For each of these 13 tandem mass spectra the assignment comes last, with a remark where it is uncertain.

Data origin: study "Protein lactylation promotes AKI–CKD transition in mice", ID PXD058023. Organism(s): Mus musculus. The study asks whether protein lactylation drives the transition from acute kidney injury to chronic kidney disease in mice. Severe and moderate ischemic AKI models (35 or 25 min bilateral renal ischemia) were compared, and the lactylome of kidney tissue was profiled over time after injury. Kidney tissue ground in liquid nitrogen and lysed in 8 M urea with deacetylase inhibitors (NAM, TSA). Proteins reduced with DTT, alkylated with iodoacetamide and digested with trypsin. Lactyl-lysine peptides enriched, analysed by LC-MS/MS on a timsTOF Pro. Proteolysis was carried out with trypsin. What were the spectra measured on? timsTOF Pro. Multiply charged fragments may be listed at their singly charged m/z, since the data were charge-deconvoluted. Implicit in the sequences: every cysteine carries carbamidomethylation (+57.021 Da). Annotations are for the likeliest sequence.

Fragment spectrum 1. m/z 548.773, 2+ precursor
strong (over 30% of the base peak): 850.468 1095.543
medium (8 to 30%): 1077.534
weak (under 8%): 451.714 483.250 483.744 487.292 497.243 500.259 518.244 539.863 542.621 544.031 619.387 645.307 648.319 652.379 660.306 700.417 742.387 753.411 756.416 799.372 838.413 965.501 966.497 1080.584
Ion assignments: {"y7++": 483.25, "y4": 652.38, "y5": 753.41, "y6": 850.47, "y7": 965.50}
First choice: MDPTK(hib)QYK (confidence 0.60) or MDPTKQYK(hib) (confidence 0.25)
Positional isomers that this scan does not fully resolve.

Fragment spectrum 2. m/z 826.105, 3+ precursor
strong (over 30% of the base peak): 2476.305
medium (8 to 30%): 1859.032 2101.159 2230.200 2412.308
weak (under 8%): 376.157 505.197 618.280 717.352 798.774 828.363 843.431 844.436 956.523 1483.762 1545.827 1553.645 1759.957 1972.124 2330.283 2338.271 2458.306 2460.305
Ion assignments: {"b3": 376.16, "b4": 505.20, "b5": 618.28, "b6": 717.35, "y7": 843.43, "y8": 956.52, "y13": 1545.83, "y14": 1759.96, "y15": 1859.03, "y16": 1972.12, "y17": 2101.16, "y18": 2230.20, "p": 2476.31}
First choice: M(ox)VEEIVK(hib)YEALLLTHETSIR (confidence 0.40)

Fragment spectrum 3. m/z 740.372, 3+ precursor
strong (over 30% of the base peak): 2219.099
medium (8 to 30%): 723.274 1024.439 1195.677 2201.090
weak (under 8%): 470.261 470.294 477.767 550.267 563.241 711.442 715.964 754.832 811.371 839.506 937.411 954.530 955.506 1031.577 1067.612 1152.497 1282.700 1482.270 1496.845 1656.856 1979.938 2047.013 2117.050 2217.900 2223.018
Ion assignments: {"internal-LEVQ": 470.26, "b4": 470.29, "b8++": 477.77, "y5": 563.24, "b6": 711.44, "y6": 723.27, "y12++": 754.83, "y13++": 811.37, "b7": 839.51, "y7": 937.41, "b8": 954.53, "y8": 1024.44, "b9": 1067.61, "y9": 1152.50, "b10": 1195.68, "b11": 1282.70, "b12": 1496.85, "b13": 1656.86, "p": 2219.10}
First choice: KLEVQLQDLQSK(hib)CSDGER (confidence 0.90)

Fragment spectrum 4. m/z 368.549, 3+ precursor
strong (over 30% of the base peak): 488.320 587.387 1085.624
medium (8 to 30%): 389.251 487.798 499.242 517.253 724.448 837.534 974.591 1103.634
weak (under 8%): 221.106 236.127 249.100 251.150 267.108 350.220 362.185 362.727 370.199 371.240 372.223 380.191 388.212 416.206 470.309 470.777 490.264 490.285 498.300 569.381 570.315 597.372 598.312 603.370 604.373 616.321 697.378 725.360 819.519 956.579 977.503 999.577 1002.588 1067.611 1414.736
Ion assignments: {"b2-H2O": 249.10, "internal-HL": 251.15, "b2": 267.11, "internal-LHV": 350.22, "b3-H2O": 362.19, "y5++": 362.73, "y2-H2O": 371.24, "y2-NH3": 372.22, "b3": 380.19, "internal-HLH": 388.21, "y2": 389.25, "y3-H2O": 470.31, "y7++": 487.80, "y3": 488.32, "b4-H2O": 499.24, "b4": 517.25, "y4-H2O": 569.38, "y4": 587.39, "b5-H2O": 598.31, "b5": 616.32, "b6-H2O": 697.38, "y5": 724.45, "y6": 837.53, "y7": 974.59, "p": 1103.63}
First choice: EHLHVVK(hib)R (confidence 0.90)

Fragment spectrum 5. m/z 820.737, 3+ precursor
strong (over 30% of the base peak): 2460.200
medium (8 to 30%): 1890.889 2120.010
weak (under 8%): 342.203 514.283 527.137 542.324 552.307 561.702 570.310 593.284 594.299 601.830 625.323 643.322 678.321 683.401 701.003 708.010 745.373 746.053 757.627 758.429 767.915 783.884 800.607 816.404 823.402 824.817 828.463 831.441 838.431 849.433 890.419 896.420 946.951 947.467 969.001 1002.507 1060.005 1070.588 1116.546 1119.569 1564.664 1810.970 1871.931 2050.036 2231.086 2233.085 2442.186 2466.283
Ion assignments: no ion series assigned
First choice: unidentified

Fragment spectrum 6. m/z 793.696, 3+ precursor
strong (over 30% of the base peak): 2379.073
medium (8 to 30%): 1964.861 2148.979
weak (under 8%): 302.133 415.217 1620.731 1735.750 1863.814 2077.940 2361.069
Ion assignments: {"b3": 302.13, "b4": 415.22, "y14": 1620.73, "y15": 1735.75, "y16": 1863.81, "y17": 1964.86, "y18": 2077.94, "y19": 2148.98, "p": 2379.07}
First choice: TEAITQDN(deam)GGSHFSWAK(lac)EAEK (confidence 0.40)

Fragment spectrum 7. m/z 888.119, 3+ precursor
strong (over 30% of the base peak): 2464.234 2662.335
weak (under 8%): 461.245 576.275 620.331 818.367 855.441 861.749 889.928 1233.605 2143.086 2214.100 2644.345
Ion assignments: {"y3": 461.25, "y4": 576.28, "y9++": 620.33, "y17": 2143.09, "y18": 2214.10, "y20": 2464.23, "p": 2662.34}
First choice: TPHLAGTQNNFELAK(hib)QIHDQWK (confidence 0.35)

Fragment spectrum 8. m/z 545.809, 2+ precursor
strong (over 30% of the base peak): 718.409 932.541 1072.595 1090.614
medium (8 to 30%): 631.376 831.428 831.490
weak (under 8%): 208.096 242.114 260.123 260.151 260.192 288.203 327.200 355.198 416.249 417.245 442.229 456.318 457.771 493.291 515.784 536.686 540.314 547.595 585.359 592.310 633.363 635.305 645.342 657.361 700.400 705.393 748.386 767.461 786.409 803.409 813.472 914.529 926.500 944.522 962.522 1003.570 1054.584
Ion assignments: {"a3": 260.12, "y2": 260.19, "y7-H2O++": 457.77, "y8-H2O++": 493.29, "b7": 831.43, "y7-H2O": 914.53, "b8-H2O": 926.50, "y7": 932.54, "b8": 944.52, "y8": 1003.57, "p": 1090.61}
First choice: SAEKSQK(lac)LK (confidence 0.45) or SAEK(lac)SQKLK (confidence 0.20)
Positional isomers that this scan does not fully resolve.

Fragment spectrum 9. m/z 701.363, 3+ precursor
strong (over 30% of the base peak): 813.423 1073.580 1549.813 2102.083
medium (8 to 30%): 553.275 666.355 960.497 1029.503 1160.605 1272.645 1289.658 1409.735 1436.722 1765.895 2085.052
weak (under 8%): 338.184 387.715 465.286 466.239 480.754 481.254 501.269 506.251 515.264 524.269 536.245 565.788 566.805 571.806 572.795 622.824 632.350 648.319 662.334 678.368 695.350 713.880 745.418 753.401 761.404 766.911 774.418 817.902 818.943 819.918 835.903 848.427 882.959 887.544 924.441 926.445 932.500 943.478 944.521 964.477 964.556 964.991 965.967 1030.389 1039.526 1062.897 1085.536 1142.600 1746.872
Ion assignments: {"y2": 338.18, "b6++": 387.72, "b3": 465.29, "y3": 466.24, "b7++": 480.75, "y8-H2O++": 506.25, "y8++": 515.26, "y4-NH3": 536.25, "y4": 553.28, "y9++": 571.81, "y5": 666.36, "p-H2O+++": 695.35, "b6": 774.42, "y6": 813.42, "b14++": 882.96, "y7-H2O": 924.44, "a7": 932.50, "b7-NH3": 943.48, "b7": 960.50, "b15++": 964.48, "y8": 1029.50, "b8": 1073.58, "y9": 1142.60, "b9": 1160.61, "b10-NH3": 1272.65, "b10": 1289.66, "b11": 1436.72, "b12": 1549.81, "b14-H2O": 1746.87, "p": 2102.08}
First choice: IHK(hib)PDPWLSEFLSQYR (confidence 0.85)

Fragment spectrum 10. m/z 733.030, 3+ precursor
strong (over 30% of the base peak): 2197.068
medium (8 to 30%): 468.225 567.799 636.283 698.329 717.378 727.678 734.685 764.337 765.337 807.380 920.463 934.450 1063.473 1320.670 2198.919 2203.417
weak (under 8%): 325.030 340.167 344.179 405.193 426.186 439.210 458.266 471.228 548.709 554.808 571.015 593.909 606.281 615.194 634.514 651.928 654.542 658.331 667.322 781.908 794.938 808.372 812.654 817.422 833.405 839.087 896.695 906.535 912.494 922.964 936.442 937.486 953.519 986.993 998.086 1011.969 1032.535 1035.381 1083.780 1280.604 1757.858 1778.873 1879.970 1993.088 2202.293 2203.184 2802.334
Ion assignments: {"b6++": 340.17, "y7++": 439.21, "b9++": 567.80, "y5": 636.28, "b12++": 717.38, "y6": 764.34, "b7": 807.38, "b8": 920.46, "y8": 934.45, "b17++": 1011.97, "y9": 1063.47, "b11": 1320.67, "p": 2197.07}
First choice: HEANNLQLK(hib)EGLQNM(ox)EAR (confidence 0.90)

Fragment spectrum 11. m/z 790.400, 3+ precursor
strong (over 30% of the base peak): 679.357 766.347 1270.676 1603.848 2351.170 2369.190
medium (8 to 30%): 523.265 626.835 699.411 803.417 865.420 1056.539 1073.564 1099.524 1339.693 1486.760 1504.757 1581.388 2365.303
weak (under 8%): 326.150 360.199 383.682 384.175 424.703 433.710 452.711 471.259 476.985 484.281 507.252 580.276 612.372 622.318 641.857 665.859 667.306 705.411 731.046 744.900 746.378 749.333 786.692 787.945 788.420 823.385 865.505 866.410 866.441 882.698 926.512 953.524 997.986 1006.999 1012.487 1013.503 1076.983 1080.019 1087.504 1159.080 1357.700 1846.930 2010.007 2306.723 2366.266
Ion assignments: {"y3": 360.20, "y6++": 383.68, "y7-NH3++": 424.70, "y4": 523.27, "b6": 612.37, "b11-H2O++": 626.84, "b12++": 679.36, "b7": 699.41, "y6-NH3": 749.33, "y6": 766.35, "y7": 865.42, "y8": 1012.49, "b10": 1056.54, "y9": 1099.52, "b11": 1270.68, "b12-H2O": 1339.69, "b12": 1357.70, "b13-H2O": 1486.76, "b13": 1504.76, "b14": 1603.85, "b16": 1846.93, "b17": 2010.01, "p": 2369.19}
First choice: KAGLELSPEMK(hib)SFVDQYGQR (confidence 0.40)

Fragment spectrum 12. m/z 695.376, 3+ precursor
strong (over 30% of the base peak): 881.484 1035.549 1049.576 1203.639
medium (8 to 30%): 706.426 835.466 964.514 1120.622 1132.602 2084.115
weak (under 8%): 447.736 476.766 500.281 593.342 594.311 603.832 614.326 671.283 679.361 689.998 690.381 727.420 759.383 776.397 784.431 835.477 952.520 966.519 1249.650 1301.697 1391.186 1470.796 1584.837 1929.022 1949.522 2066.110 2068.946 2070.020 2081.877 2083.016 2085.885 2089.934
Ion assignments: {"y9++": 476.77, "y4": 500.28, "b4": 593.34, "y5": 614.33, "b12++": 679.36, "b5": 706.43, "y7": 784.43, "b6": 835.47, "y8": 881.48, "y9": 952.52, "b7": 964.51, "b8": 1035.55, "y10": 1049.58, "y11": 1120.62, "b9": 1132.60, "b10": 1203.64, "y12": 1249.65, "b13": 1470.80, "b14": 1584.84, "p": 2084.12}
First choice: HQK(hib)IIEEAPAPGINPEVR (confidence 0.90)

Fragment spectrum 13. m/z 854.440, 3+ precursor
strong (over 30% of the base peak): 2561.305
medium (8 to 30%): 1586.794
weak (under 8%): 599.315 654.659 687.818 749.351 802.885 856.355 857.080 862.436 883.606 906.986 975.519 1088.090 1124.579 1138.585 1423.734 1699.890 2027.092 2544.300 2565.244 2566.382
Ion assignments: {"b6": 749.35, "b7": 862.44, "y17++": 906.99, "b8": 975.52, "y11": 1124.58, "b9": 1138.59, "y14": 1423.73, "y15": 1586.79, "y16": 1699.89, "y18": 2027.09, "p": 2561.31}
First choice: SGENFK(hib)LLYDLADQLHAAVGASR (confidence 0.35)